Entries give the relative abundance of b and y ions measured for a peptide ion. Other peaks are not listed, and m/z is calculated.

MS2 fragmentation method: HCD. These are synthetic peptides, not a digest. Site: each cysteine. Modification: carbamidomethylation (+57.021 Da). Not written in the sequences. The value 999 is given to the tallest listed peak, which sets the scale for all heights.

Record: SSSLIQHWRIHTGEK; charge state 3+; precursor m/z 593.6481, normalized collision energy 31
BEGIN PEAKS
147.113; 216 "y1"
175.071; 300 "b2"
262.103; 112 "b3"
276.155; 41 "y2"
333.177; 83 "y3"
375.187; 85 "b4"
420.738; 38 "y7++"
434.225; 162 "y4"
488.271; 23 "b5"
513.778; 150 "y8++"
571.283; 63 "y5"
582.307; 371 "y9++"
646.336; 432 "y10++"
673.360; 26 "b11++"
684.367; 36 "y6"
702.878; 695 "y11++"
753.389; 44 "b7"
759.420; 364 "y12++"
802.936; 999 "y13++"
816.916; 68 "b14++"
840.469; 35 "y7"
846.452; 178 "y14++"
1026.548; 66 "y8"
1163.607; 48 "y9"
END PEAKS

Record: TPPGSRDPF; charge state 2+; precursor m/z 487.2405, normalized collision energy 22
BEGIN PEAKS
166.086; 15 "y1"
199.108; 370 "b2"
263.139; 41 "y2"
296.160; 16 "b3"
356.175; 8 "b7++"
388.190; 409 "y7++"
404.701; 16 "b8++"
436.717; 476 "y8++"
678.321; 59 "y6"
711.342; 34 "b7"
775.373; 999 "y7"
END PEAKS

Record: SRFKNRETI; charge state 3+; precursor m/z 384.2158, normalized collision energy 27
BEGIN PEAKS
132.102; 440 "y1"
233.150; 126 "y2"
244.140; 387 "b2"
260.156; 40 "b4++"
317.177; 47 "b5++"
380.719; 27 "y6++"
391.209; 217 "b3"
395.228; 299 "b6++"
454.253; 74 "y7++"
459.749; 606 "b7++"
510.273; 999 "b8++"
518.293; 209 "y4"
532.304; 35 "y8++"
632.336; 563 "y5"
633.347; 158 "b5"
760.431; 26 "y6"
END PEAKS

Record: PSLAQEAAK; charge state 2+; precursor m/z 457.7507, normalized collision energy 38
BEGIN PEAKS
147.113; 497 "y1"
185.092; 750 "b2"
218.150; 334 "y2"
289.187; 558 "y3"
298.176; 160 "b3"
369.213; 150 "b4"
418.230; 384 "y4"
497.272; 83 "b5"
546.288; 213 "y5"
617.325; 598 "y6"
626.314; 95 "b6"
730.409; 421 "y7"
817.441; 999 "y8"
END PEAKS

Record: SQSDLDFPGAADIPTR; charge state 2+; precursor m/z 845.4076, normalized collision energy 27
BEGIN PEAKS
175.119; 15 "y1"
216.098; 236 "b2"
276.167; 7 "y2"
303.130; 48 "b3"
373.219; 298 "y3"
418.157; 99 "b4"
449.243; 22 "y9++"
486.303; 166 "y4"
522.777; 26 "y10++"
531.241; 57 "b5"
601.330; 46 "y5"
646.268; 101 "b6"
672.367; 76 "y6"
737.862; 5 "y14++"
743.405; 24 "y7"
793.336; 103 "b7"
800.426; 77 "y8"
801.892; 3 "y15++"
890.389; 7 "b8"
897.479; 999 "y9"
947.411; 5 "b9"
1018.448; 15 "b10"
1044.547; 232 "y10"
1089.485; 7 "b11"
1159.574; 217 "y11"
1272.658; 53 "y12"
1317.596; 18 "b13"
1387.685; 40 "y13"
1474.717; 108 "y14"
END PEAKS

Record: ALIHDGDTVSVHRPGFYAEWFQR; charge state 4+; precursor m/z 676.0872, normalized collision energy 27
BEGIN PEAKS
175.119; 59 "y1"
185.128; 156 "b2"
303.178; 72 "y2"
318.666; 41 "y4++"
412.201; 62 "b8++"
435.271; 50 "b4"
450.246; 193 "y3"
505.251; 41 "b10++"
531.929; 72 "y12+++"
550.298; 51 "b5"
568.294; 38 "b16+++"
593.962; 186 "y14+++"
602.283; 171 "y9++"
622.648; 96 "b17+++"
623.315; 111 "b12++"
626.985; 45 "y15+++"
636.325; 288 "y4"
646.327; 124 "b18+++"
660.667; 126 "y16+++"
689.341; 204 "b19+++"
701.365; 63 "b13++"
718.017; 35 "y18+++"
722.347; 124 "b7"
751.368; 96 "b20+++"
756.359; 182 "y19+++"
765.368; 217 "y5"
797.389; 570 "y12++"
800.390; 35 "b21+++"
802.045; 387 "y20+++"
823.394; 381 "b8"
836.405; 122 "y6"
839.740; 183 "y21+++"
846.923; 241 "y13++"
851.937; 86 "b16++"
890.439; 999 "y14++"
922.463; 67 "b9"
933.468; 37 "b17++"
939.974; 87 "y15++"
968.987; 71 "b18++"
1009.495; 38 "b10"
1033.508; 103 "b19++"
1134.035; 43 "y19++"
END PEAKS

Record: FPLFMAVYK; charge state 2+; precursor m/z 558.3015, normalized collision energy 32
BEGIN PEAKS
147.113; 148 "y1"
245.128; 268 "b2"
310.176; 303 "y2"
358.213; 155 "b3"
409.245; 80 "y3"
436.241; 8 "y7++"
480.282; 121 "y4"
484.767; 999 "y8++"
505.281; 20 "b4"
611.322; 242 "y5"
636.321; 8 "b5"
707.359; 44 "b6"
758.391; 903 "y6"
806.427; 23 "b7"
871.475; 684 "y7"
968.527; 248 "y8"
END PEAKS